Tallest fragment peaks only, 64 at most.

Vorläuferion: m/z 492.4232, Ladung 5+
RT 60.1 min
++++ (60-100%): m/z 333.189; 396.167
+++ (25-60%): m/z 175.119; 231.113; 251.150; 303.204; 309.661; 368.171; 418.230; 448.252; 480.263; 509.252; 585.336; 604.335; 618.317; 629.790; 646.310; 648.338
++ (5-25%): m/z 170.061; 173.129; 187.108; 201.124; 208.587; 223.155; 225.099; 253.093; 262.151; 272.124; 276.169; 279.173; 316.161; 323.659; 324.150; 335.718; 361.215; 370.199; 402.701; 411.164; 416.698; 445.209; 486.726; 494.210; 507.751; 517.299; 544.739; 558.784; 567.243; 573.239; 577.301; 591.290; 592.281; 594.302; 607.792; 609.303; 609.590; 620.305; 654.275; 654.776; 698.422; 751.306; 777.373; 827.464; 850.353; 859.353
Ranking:
#1 [-17.0265]-QFHLHWGTSDDHGSEHSVDGVK [high, 99%]
Mods: cyclisation to pyroglutamate on the N-terminus
Molecular formula: C107H148N32O36
Calculated monoisotopic mass: 2457.0734 Da
Precursor mass error: +2.5 ppm
Intensity explained: 40%
Backbone bonds with an ion: 12 of 21
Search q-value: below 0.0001
Protein: Carbonic anhydrase (CA3, A0ABI7XYG0)
Protein positions: 92-113
Taxon: Felis catus
Measured neutral mass: 2457.080 Da
Stretches of unproven order: Q1-H3, T8-D11, G13-E15, G20-K22
Annotated peaks:
m/z 396.167: b3
m/z 509.252: b4
m/z 646.310: b5
m/z 303.204: y3
m/z 231.113: a2
m/z 418.230: y4
m/z 604.335: y6
m/z 618.317: a5
m/z 368.171: a3
m/z 445.209: b7^2
m/z 654.776: b11^2 M+1
m/z 654.275: b11^2
m/z 507.751: y10^2
m/z 323.659: b5^2
m/z 272.124: VDG internal
m/z 859.353: b15^2
m/z 850.353: b15-18^2
m/z 517.299: y5
m/z 411.164: HGSE internal
m/z 416.698: b6^2
m/z 486.726: b8-18^2
m/z 573.239: b15^3

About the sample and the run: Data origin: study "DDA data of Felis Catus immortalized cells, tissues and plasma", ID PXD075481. Taxon: Felis catus. The sample: material: brain tissue; health: healthy. The proteins underwent trypsin digestion. Fragmentation: HCD; instrument: Q Exactive HF.